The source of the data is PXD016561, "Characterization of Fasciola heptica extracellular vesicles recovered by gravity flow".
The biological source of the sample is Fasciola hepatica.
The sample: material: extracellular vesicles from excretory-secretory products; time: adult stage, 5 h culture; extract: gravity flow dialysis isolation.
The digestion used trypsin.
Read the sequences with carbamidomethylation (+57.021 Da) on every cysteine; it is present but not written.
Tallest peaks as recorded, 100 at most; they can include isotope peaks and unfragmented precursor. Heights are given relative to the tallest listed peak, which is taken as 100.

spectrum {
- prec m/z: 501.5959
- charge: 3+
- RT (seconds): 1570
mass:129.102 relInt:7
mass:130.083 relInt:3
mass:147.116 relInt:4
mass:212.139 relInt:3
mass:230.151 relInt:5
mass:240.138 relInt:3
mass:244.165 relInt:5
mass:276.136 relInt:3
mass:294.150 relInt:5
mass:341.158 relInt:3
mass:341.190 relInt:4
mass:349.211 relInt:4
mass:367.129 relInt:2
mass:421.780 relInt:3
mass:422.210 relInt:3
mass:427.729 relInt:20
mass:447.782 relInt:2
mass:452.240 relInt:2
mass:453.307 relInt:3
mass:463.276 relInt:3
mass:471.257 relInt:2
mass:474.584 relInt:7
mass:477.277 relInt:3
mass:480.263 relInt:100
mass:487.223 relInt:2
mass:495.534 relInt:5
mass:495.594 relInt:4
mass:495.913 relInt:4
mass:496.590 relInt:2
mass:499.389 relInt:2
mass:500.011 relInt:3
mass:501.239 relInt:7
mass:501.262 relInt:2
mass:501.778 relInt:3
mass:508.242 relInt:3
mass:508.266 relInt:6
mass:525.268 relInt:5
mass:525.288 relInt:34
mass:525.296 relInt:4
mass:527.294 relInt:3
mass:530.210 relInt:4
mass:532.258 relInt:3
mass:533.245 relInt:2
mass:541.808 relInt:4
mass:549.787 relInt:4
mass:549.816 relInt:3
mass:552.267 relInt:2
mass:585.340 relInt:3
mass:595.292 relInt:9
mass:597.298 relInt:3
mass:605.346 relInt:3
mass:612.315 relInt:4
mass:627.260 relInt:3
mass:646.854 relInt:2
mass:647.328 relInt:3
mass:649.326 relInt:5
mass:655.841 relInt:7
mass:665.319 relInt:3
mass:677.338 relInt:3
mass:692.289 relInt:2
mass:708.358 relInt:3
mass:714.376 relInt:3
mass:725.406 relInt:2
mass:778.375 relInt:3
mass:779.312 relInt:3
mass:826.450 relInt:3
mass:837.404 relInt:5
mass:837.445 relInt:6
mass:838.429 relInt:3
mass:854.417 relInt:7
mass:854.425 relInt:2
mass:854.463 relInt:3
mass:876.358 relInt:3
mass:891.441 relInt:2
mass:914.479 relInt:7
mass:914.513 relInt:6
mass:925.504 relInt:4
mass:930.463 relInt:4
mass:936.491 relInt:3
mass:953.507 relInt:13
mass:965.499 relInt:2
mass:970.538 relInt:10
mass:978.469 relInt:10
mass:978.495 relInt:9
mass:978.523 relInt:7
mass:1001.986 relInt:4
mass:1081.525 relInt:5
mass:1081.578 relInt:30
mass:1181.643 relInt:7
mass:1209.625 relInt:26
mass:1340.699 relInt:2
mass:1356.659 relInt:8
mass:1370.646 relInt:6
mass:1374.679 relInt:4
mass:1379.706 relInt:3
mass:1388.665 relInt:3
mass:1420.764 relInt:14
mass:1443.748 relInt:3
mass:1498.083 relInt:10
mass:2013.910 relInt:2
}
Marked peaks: 480.263 p-CH4SO+++ | 525.288 b4+ | 1081.578 b9+ | 1209.625 b10+ | 427.729 b7++ | 953.507 b8+ | 978.495 y8+ | 595.292 b5-NH3+ | 1356.659 b11+ | 129.102 y1-H2O+ | 1181.643 a10+ | 508.266 b4-NH3+ | 230.151 y2-CH4SO+ | 294.150 y2+ | 649.326 y5+ | 612.315 b5+ | 495.594 p-H2O+++ | 495.913 p-NH3+++ | 826.450 a7+ | 714.376 y6-CH4SO+ | 422.210 y3+ | 585.340 y5-CH4SO+ | 936.491 b8-NH3+ | 532.258 y4-H2O+ | 665.319 y11-NH3++ | 778.375 y6+ | 854.463 b7+ | 276.136 y2-H2O+ | 725.406 b6+ | 533.245 y4-NH3+
First choice: RRPDSIEVQQM(+15.99)K (0.99)
PTMs: oxidation on M11 | Precursor mass error: -0.8 ppm | Matched intensity: 54% | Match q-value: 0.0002 | From protein: Merlin/moesin/ezrin/radixin (D915_005937, A0A4E0RBC1) | Position in protein: 219-230 | Species: Fasciola hepatica | Neutral mass: 1501.766 Da | Order not shown by the fragments: R1-D4